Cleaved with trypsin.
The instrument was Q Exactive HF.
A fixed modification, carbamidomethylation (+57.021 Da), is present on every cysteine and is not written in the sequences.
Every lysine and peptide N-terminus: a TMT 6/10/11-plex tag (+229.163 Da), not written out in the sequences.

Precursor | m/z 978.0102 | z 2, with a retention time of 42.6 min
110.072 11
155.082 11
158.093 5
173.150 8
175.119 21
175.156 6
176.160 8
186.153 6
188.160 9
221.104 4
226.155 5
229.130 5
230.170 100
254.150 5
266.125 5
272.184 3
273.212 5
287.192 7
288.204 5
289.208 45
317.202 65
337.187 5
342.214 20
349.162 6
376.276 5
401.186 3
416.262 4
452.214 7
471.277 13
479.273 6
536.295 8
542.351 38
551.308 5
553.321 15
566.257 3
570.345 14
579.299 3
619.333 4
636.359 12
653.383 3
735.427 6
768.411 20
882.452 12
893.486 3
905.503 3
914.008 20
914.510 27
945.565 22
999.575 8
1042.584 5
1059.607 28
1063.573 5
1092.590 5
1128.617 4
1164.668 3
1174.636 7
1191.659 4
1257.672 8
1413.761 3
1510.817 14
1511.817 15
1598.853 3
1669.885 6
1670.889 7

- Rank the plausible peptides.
  * SPGVM[+15.9949]DNPLVM[+15.9949]HQLR: very strong

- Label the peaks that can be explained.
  {"110.07": "H immonium", "158.09": "y1-NH3", "175.12": "y1", "230.17": "tag ion", "254.15": "int PGV", "288.20": "y2", "289.21": "a1", "317.20": "b1", "401.19": "int PGVM[+15.9949]", "416.26": "y3", "471.28": "b3", "536.30": "y4-NH3", "542.35": "a4", "553.32": "y4", "570.35": "b4", "636.36": "y5-CH4SO", "653.38": "b5-CH4SO", "735.43": "y6-CH4SO", "768.41": "b6-CH4SO", "882.45": "b7-CH4SO", "945.57": "y8-CH4SO", "1059.61": "y9-CH4SO", "1092.59": "b9-CH4SO", "1174.64": "y10-CH4SO", "1191.66": "b10-CH4SO"}